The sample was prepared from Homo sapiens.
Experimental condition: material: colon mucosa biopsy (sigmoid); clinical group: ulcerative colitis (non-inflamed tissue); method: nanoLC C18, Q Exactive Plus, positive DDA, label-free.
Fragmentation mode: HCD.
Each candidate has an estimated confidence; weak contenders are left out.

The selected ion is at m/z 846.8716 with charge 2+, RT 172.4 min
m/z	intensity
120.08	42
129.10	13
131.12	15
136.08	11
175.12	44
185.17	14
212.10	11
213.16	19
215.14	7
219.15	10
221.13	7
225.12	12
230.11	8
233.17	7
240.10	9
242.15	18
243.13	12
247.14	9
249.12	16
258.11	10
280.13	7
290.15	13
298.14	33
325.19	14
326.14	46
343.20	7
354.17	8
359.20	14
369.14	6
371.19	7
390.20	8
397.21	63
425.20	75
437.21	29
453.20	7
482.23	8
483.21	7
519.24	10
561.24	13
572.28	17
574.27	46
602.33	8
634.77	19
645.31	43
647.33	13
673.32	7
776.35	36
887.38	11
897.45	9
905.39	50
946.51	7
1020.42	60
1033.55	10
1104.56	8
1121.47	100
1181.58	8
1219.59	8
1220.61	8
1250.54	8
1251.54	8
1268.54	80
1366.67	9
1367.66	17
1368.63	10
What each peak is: 175.12 y1 +R; 290.15 y2 +D; 437.21 y3 +F; 574.27 y4 +H; 645.31 y5 +A; 776.35 y6 +M; 905.39 y7 +E; 453.20 y7++; 1020.42 y8 +D; 1121.47 y9 +T; 561.24 y9++; 1268.54 y10 +F; 634.77 y10++; 326.14 b3 +[-17.0265]-QDV; 425.20 b4 +V; 572.28 b5 +F; 673.32 b6 +T; 887.38 y7-H2O; 298.14 a3; 397.21 a4; 219.15 internal VF-CO; 221.13 internal FT-CO; 247.14 internal VF; 249.12 internal FT; 120.08 immonium F
Best candidate: [-17.0265]-QDVVFTDEMAHFDR (confidence 0.99)
Calculated mass: 1691.7250 Da; Intensity explained: 69%; Observed mass: 1691.729 Da